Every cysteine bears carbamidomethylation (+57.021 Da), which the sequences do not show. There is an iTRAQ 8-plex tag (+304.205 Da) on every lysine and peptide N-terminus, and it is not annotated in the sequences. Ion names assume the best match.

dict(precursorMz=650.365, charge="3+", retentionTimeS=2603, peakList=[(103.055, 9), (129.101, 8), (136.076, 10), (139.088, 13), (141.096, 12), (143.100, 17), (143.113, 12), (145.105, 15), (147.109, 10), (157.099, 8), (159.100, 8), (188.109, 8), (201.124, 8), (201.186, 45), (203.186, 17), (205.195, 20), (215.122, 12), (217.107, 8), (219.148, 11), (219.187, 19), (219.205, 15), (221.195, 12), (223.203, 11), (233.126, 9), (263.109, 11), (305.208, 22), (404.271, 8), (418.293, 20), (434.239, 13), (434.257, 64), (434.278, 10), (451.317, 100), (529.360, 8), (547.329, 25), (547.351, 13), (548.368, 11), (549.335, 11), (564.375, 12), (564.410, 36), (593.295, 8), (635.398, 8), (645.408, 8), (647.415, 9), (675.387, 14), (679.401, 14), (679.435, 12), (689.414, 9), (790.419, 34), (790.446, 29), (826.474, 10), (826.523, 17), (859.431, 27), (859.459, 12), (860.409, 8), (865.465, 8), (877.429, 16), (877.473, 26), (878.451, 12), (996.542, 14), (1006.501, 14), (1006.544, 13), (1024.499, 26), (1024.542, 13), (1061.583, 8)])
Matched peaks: 434.257 [b1] | 451.317 [y1] | 547.329 [b2] | 564.410 [y2] | 647.415 [a3] | 675.387 [b3] | 679.435 [y3] | 790.419 [b4] | 859.459 [b5-H2O] | 877.473 [b5] | 1006.501 [b6-H2O] | 1024.542 [b6]
Match: ELQDSFVFDIK
Reliability: 99%
Species: Felis catus | Neutral mass: 1948.073 Da | Residues whose order the peaks leave open: V7-F8

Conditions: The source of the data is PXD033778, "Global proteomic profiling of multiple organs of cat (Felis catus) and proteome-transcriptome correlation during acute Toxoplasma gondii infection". Sample origin: Felis catus. Recorded for this sample: time: 7 days post-infection. The digestion used trypsin. The spectra were recorded on TripleTOF 5600.